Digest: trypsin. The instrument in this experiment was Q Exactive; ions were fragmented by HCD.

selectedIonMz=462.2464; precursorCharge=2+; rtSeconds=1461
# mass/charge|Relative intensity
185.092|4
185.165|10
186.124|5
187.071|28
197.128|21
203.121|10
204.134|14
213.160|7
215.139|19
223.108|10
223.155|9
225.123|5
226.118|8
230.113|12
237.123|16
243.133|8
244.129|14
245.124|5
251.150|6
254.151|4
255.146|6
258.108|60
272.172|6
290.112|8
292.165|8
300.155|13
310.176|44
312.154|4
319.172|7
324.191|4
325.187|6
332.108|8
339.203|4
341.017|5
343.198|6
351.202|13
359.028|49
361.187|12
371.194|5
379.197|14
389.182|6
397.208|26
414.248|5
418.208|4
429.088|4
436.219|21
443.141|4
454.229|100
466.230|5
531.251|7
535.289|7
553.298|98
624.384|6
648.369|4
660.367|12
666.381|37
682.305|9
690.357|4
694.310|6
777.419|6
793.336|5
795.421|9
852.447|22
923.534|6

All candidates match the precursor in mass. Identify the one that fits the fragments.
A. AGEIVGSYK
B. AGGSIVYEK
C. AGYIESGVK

A: AGEIVGSYK. b and y ions matched: 9 for A, 2 for B and 2 for C.

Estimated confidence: 0.99
Assignments:
185.165  internal IV-CO
187.071  internal GE
213.160  internal IV
215.139  internal EI-CO
225.123  internal EI-H2O
226.118  internal VGS-H2O
230.113  a3
243.133  internal EI
244.129  internal VGS
258.108  b3
292.165  y2-H2O
300.155  internal GEI
310.176  y2
343.198  a4
371.194  b4
379.197  y3-H2O
397.208  y3
436.219  y4-H2O
454.229  y4
535.289  y5-H2O
553.298  y5
648.369  y6-H2O
666.381  y6
777.419  y7-H2O
795.421  y7
852.447  y8